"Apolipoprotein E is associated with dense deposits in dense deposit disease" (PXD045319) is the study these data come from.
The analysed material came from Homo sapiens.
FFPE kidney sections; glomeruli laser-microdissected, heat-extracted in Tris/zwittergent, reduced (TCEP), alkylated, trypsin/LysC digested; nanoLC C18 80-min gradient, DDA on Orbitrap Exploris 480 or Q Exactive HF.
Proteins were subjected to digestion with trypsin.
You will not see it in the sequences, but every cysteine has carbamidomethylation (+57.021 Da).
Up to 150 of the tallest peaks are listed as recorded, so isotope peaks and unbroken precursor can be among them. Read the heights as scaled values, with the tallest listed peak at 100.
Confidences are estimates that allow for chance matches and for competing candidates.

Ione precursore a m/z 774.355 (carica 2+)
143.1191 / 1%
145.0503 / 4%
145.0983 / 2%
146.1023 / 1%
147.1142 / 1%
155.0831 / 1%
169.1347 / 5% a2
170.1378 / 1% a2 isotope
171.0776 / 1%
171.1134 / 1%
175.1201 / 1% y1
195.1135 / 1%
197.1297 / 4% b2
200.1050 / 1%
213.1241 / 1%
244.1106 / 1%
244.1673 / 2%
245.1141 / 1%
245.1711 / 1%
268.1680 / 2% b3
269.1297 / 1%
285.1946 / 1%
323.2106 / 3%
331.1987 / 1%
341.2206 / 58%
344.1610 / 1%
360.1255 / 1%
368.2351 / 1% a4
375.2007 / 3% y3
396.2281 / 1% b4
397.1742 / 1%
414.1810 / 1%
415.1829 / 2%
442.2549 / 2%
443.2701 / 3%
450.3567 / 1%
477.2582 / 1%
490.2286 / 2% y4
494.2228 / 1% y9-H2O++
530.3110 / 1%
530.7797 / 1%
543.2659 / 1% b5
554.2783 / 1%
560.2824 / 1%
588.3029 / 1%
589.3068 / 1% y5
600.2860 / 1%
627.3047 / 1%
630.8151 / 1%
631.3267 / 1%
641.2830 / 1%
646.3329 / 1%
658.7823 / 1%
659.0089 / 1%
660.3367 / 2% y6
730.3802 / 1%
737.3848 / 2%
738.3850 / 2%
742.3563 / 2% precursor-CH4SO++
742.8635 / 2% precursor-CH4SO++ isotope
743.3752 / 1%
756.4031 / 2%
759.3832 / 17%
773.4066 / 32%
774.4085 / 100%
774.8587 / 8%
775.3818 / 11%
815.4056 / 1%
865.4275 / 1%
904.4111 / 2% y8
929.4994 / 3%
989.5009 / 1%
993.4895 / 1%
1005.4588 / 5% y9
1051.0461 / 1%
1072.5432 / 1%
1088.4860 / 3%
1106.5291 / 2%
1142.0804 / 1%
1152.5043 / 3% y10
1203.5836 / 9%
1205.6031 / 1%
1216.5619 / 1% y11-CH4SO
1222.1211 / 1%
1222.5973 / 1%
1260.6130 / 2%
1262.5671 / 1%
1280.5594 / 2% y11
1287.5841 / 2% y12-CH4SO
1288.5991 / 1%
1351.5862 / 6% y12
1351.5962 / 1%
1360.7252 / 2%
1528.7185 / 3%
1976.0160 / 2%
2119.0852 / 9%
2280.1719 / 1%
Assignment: PVAQM[+15.9949]TEDAVDAER, confident
Modifications: oxidation on M5
Formula: C62H102N18O26S
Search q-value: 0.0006
Source protein: Complement C3 (C3, P01024)
Position in protein: 986-999
Neutral mass: 1546.695 Da
Residues the ladder does not order: P1-V2, E7-D8, A12-E13